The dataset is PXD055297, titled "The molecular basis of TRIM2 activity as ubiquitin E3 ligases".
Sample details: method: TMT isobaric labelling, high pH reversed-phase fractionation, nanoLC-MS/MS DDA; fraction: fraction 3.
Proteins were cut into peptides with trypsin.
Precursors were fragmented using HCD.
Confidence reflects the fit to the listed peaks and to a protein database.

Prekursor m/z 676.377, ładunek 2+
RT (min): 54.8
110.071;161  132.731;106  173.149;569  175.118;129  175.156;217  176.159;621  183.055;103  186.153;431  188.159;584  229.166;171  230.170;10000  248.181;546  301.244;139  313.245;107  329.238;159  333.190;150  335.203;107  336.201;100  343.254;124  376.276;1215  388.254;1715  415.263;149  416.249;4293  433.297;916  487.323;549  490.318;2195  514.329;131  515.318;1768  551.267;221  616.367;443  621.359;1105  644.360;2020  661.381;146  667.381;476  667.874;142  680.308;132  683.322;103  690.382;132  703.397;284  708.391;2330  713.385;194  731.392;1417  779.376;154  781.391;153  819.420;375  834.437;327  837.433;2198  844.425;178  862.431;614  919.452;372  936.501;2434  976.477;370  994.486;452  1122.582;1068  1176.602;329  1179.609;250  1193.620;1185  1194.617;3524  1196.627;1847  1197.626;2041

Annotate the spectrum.
230.170 -> tag ion | 376.276 -> y(1)+ | 388.254 -> a(1)+ | 416.249 -> b(1)+ | 433.297 -> y(2)+ | 487.323 -> a(2)+ | 490.318 -> y(3)+ | 515.318 -> b(2)+ | 616.367 -> a(3)+ | 621.359 -> y(4)+ | 644.360 -> b(3)+ | 690.382 -> y(5)-H2O+ | 703.397 -> a(4)+ | 708.391 -> y(5)+ | 713.385 -> b(4)-H2O+ | 731.392 -> b(4)+ | 819.420 -> y(6)-H2O+ | 834.437 -> a(5)+ | 837.433 -> y(6)+ | 844.425 -> b(5)-H2O+ | 862.431 -> b(5)+ | 919.452 -> b(6)+ | 936.501 -> y(7)+ | 976.477 -> b(7)+

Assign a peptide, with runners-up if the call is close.
(+229.16)-WVESMGGK(+229.16)
Estimated confidence: very strong, 99%
Lower-ranked matches: none found

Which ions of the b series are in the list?
b1, b2, b3, b4, b5, b6 and b7.

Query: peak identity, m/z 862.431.
m/z 862.431 represents b(5)+, namely the first 5 residues (WVESM), charge 1+.